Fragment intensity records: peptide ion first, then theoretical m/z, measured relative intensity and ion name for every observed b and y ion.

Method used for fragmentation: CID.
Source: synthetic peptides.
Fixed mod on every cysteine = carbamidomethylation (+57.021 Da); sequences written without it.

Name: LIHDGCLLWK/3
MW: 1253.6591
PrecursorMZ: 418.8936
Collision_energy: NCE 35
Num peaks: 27
147.113 5 y1
182.621 1 b3^2+
223.642 9 y3^2+
227.175 5 b2
240.134 4 b4^2+
268.645 3 b5^2+
280.184 14 y4^2+
333.192 45 y2
348.660 30 b6^2+
360.199 12 y5^2+
364.234 5 b3
388.710 7 y6^2+
405.202 20 b7^2+
446.276 100 y3
461.744 4 b8^2+
479.261 8 b4
514.753 41 y8^2+
536.283 5 b5
554.784 6 b9^2+
559.360 42 y4
571.295 43 y9^2+
696.313 30 b6
719.391 2 y5
776.412 2 y6
809.397 11 b7
891.439 2 y7
922.482 4 b8

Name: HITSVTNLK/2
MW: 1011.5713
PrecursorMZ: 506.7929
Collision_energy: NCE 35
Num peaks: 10
251.150 32 b2
352.198 2 b3
475.287 3 y4
538.298 1 b5
574.356 1 y5
661.388 6 y6
753.389 4 b7
762.436 100 y7
866.473 5 b8
875.520 14 y8

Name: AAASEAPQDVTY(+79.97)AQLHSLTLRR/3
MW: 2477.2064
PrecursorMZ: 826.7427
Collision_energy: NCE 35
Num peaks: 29
301.151 4 b4
331.220 1 y2
373.238 2 y6^2+
430.193 18 b5
441.767 4 y7^2+
498.309 3 y8^2+
501.230 29 b6
545.352 2 y4
562.338 3 y9^2+
598.283 5 b7
658.436 2 y5
719.372 6 y11^2+
726.342 7 b8
745.468 3 y6
769.896 28 y12^2+
819.430 2 y13^2+
867.380 1 b16^2+
876.943 24 y14^2+
882.527 2 y7
940.437 57 b10
989.499 5 y16^2+
995.611 2 y8
1017.962 1 b19^2+
1025.017 100 y17^2+
1041.485 6 b11
1089.539 67 y18^2+
1133.055 93 y19^2+
1152.555 1 b21^2+
1168.573 44 y20^2+

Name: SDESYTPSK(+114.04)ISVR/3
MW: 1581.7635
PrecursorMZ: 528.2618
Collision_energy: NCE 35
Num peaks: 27
175.119 8 y1
203.066 25 b2
237.655 1 y4^2+
274.187 4 y2
332.109 12 b3
358.724 11 y5^2+
361.219 26 y3
402.240 7 y6^2+
419.141 8 b4
450.767 100 y7^2+
474.303 24 y4
501.291 56 y8^2+
555.241 6 b9^2+
582.204 5 b5
582.822 38 y9^2+
611.783 4 b10^2+
626.338 51 y10^2+
655.299 3 b11^2+
683.252 13 b6
690.859 88 y11^2+
716.441 2 y5
748.373 13 y12^2+
803.473 1 y6
867.337 1 b8
900.526 7 y7
1001.574 1 y8
1109.475 2 b9

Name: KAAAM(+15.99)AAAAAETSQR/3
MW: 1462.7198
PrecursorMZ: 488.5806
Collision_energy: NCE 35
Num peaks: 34
175.119 9 y1
200.139 5 b2
246.132 3 y4^2+
271.176 4 b3
280.647 3 b6^2+
303.178 20 y2
310.654 8 y5^2+
316.165 15 b7^2+
342.214 5 b4
346.172 14 y6^2+
351.684 26 b8^2+
381.691 16 y7^2+
387.202 100 b9^2+
390.210 69 y3
417.209 10 y8^2+
422.721 88 b10^2+
452.728 5 y9^2+
491.257 1 y4
537.766 48 b12^2+
560.286 9 b6
561.764 3 y11^2+
581.282 27 b13^2+
597.283 5 y12^2+
620.300 73 y5
631.323 15 b7
632.801 8 y13^2+
645.311 35 b14^2+
691.337 37 y6
702.360 32 b8
762.374 12 y7
773.397 37 b9
833.411 6 y8
844.435 14 b10
973.477 2 b11

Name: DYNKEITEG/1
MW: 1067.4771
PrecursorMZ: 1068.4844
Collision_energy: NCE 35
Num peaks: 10
393.140 5 b3
521.235 11 b4
548.256 1 y5
650.278 40 b5
676.351 10 y6
763.362 100 b6
790.394 9 y7
864.410 38 b7
953.457 22 y8
993.452 95 b8

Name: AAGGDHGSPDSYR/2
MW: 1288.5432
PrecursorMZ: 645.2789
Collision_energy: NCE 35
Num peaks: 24
338.182 3 y2
372.151 5 b5
425.214 86 y3
459.707 57 y8^2+
476.691 1 b11^2+
509.210 32 b6
517.220 8 y9^2+
540.241 4 y4
545.731 14 y10^2+
566.232 18 b7
574.242 90 y11^2+
609.760 18 y12^2+
637.294 69 y5
653.264 15 b8
724.326 34 y6
750.317 1 b9
781.348 100 y7
865.344 55 b10
918.406 30 y8
952.375 3 b11
1033.433 3 y9
1090.455 2 y10
1115.439 5 b12
1147.476 4 y11

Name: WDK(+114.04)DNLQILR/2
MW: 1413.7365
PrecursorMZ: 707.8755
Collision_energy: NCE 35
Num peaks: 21
288.203 35 y2
302.114 3 b2
401.287 52 y3
507.736 1 b7^2+
529.346 69 y4
544.251 26 b3
557.322 100 y8^2+
564.278 1 b8^2+
614.836 22 y9^2+
620.820 3 b9^2+
642.430 46 y5
659.278 18 b4
756.473 54 y6
773.321 6 b5
871.500 86 y7
886.405 19 b6
1014.464 16 b7
1113.637 18 y8
1127.548 20 b8
1228.664 7 y9
1240.632 21 b9

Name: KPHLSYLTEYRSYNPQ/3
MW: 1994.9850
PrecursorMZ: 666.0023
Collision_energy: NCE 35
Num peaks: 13
226.155 1 b2
244.129 13 y2
358.172 2 y3
535.287 2 b9^2+
608.267 2 y5
616.819 3 b10^2+
694.870 5 b11^2+
764.369 1 y6
819.917 15 b13^2+
876.939 100 b14^2+
885.926 2 y14^2+
925.465 4 b15^2+
927.432 1 y7